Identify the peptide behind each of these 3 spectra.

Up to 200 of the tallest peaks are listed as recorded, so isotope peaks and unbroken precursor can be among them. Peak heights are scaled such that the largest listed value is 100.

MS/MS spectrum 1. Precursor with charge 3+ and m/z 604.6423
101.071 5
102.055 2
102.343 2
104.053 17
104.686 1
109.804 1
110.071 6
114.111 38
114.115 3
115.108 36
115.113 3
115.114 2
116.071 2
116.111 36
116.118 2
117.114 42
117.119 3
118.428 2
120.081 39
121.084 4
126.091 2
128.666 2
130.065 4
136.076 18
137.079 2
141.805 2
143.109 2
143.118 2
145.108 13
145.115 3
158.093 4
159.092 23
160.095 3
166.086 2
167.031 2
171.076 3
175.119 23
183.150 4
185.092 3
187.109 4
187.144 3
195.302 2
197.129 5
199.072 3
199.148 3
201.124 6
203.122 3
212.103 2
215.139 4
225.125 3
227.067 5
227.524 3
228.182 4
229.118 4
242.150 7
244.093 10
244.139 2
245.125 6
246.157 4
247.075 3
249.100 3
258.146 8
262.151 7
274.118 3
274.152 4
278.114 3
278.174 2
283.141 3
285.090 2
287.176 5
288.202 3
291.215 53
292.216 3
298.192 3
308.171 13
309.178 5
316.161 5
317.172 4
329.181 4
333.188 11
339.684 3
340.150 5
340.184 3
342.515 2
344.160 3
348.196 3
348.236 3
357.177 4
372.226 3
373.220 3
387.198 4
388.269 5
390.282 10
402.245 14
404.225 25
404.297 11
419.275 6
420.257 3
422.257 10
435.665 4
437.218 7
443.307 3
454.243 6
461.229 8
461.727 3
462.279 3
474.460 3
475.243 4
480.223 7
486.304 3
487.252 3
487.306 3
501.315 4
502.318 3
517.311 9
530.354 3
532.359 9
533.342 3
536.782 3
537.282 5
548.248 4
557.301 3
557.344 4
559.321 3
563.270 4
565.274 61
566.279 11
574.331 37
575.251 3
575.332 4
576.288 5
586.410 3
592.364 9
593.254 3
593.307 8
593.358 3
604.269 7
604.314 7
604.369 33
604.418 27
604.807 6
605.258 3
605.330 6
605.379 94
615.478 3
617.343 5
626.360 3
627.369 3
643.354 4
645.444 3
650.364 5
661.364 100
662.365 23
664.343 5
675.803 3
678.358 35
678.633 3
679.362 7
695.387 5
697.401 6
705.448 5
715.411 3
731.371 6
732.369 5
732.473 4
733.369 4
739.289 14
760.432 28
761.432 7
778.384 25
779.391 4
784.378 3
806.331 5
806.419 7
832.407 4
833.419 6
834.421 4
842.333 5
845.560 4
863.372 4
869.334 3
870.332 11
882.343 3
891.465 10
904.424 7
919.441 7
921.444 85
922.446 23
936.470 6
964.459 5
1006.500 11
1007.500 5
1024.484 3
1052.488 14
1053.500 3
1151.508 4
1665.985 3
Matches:
- (+144.10)-YEQLQDMVSGLAASR [0.99]
Annotated peaks:
- 661.364: y7
- 921.444: b6
- 565.274: b3
- 117.114: tag reporter
- 114.111: tag reporter
- 574.331: y6
- 115.108: tag reporter
- 116.111: tag reporter
- 678.358: b4
- 760.432: y8
- 404.225: y4
- 922.446: b6 isotope
- 662.365: y7 isotope
- 175.119: y1
- 136.076: imm Y
- 104.053: imm M
- 1052.488: b7
- 145.108: tag ion
- 308.171: b1
- 1006.500: y10
- 566.279: b3 isotope
- 333.188: y3
- 244.093: QD internal
- 891.465: y9
- 517.311: y5
- 258.146: SGL internal
- 242.150: QL internal
- 437.218: b2
- 904.424: b6-NH3
- 761.432: y8 isotope
- 679.362: b4 isotope
- 806.419: b5
- 262.151: y2
- 245.125: y2-NH3
- 537.282: a3
- 650.364: a4
- 316.161: y3-NH3
- 1007.500: y10 isotope
- 101.071: imm Q
- 357.177: LQD internal
- 575.332: y6 isotope
- 387.198: y4-NH3
- 643.354: y7-H2O
- 158.093: y1-NH3
- 187.109: VS internal
- 329.181: SGLA internal
- 548.248: b3-NH3
- 557.301: y6-NH3
- 1053.500: b7 isotope
- 1024.484: a7
- 117.119: tag reporter
- 115.113: tag reporter
- 114.115: tag reporter
- 247.075: DM internal
- 115.114: tag reporter
- 244.139: y2-H2O
- 102.055: imm E
- 137.079: imm Y isotope
- 116.118: tag reporter

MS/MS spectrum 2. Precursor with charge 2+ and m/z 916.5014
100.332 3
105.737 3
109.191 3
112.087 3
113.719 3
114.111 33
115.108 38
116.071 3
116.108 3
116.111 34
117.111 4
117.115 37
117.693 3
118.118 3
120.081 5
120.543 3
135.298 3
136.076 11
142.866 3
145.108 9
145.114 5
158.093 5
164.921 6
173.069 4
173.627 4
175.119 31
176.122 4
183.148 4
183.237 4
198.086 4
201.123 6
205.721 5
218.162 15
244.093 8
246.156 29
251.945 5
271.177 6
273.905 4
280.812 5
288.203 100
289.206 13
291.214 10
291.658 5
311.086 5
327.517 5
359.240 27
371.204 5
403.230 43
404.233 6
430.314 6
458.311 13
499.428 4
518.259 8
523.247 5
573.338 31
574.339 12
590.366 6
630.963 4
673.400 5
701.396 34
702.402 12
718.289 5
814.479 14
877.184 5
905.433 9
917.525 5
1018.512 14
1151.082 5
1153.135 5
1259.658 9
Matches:
- (+144.10)-TLVDQILSQTAN(+0.98)DLR [0.99]
Annotated peaks:
- 288.203: y2
- 403.230: y3
- 115.108: tag reporter
- 117.115: tag reporter
- 116.111: tag reporter
- 701.396: b5
- 114.111: tag reporter
- 175.119: y1
- 573.338: b4
- 246.156: b1
- 359.240: b2
- 218.162: a1
- 1018.512: y9
- 814.479: b6
- 458.311: b3
- 289.206: y2 isotope
- 574.339: b4 isotope
- 702.402: b5 isotope
- 145.108: tag ion
- 905.433: y8
- 1259.658: y11
- 518.259: y4
- 244.093: DQ internal
- 201.123: LS internal
- 271.177: y2-NH3
- 404.233: y3 isotope
- 430.314: a3
- 158.093: y1-NH3
- 673.400: a5
- 117.111: tag reporter
- 176.122: y1 isotope
- 116.108: tag reporter
- 118.118: tag reporter isotope
- 112.087: imm R-NH3

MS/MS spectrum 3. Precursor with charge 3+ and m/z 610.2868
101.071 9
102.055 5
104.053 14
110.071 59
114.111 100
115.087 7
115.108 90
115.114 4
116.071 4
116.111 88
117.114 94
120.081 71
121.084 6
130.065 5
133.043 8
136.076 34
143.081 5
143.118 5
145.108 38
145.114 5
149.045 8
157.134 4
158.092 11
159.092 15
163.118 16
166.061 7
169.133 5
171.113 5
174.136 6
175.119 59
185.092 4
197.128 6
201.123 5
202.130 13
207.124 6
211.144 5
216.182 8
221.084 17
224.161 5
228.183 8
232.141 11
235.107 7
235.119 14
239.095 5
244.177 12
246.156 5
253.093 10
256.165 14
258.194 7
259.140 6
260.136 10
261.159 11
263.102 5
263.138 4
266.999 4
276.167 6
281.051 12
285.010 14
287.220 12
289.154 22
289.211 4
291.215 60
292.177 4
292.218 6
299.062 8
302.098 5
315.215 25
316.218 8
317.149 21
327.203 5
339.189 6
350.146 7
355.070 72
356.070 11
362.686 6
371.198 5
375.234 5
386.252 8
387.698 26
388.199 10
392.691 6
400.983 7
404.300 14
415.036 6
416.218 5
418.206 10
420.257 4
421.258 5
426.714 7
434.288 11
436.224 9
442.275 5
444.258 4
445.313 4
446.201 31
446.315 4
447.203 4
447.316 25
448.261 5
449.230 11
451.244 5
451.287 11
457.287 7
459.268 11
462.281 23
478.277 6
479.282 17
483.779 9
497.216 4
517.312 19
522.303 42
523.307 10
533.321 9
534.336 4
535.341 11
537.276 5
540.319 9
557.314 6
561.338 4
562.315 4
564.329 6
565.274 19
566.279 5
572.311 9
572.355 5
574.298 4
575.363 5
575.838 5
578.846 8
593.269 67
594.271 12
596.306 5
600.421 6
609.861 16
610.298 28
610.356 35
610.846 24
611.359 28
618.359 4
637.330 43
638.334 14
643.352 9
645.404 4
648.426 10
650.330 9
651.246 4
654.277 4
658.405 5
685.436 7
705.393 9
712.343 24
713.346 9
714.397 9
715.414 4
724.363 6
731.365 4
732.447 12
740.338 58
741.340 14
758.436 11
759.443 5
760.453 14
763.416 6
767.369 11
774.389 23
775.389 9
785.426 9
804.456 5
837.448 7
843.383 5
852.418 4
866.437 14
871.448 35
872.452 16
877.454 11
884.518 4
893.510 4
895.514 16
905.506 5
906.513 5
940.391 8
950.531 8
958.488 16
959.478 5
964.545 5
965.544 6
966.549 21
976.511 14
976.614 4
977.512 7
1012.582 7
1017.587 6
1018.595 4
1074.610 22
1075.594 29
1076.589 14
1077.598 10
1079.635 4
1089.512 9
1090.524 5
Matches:
- (+144.10)-N(+0.98)GEFFMSPHDFVTR [0.99]
Annotated peaks:
- 114.111: tag reporter
- 117.114: tag reporter
- 115.108: tag reporter
- 116.111: tag reporter
- 120.081: imm F
- 593.269: b4
- 110.071: imm H
- 175.119: y1
- 740.338: b5
- 637.330: y5
- 522.303: y4
- 145.108: tag ion
- 871.448: y7
- 446.201: b3
- 387.698: y6++
- 712.343: a5
- 774.389: y6
- 565.274: a4
- 872.452: y7 isotope
- 104.053: imm M
- 741.340: b5 isotope
- 638.334: y5 isotope
- 594.271: b4 isotope
- 232.141: a1
- 158.092: y1-NH3
- 523.307: y4 isotope
- 260.136: b1
- 388.199: y6++ isotope
- 418.206: a3
- 1089.512: y9
- 436.224: y7++
- 775.389: y6 isotope
- 713.346: a5 isotope
- 940.391: b7-H2O
- 350.146: PHD internal
- 121.084: imm F isotope
- 276.167: y2
- 259.140: y2-NH3
- 1090.524: y9 isotope
- 375.234: y3
- 566.279: a4 isotope
- 102.055: imm E
- 447.203: b3 isotope
- 654.277: b10++
- 115.114: tag reporter
- 497.216: PHDF internal

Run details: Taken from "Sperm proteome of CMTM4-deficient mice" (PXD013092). Organism(s): Mus musculus. Conditions of this sample: material: sperm; itraq mix: Cmtm4 knockout and wild type. The digestion used trypsin. Instrument for these spectra: Q Exactive.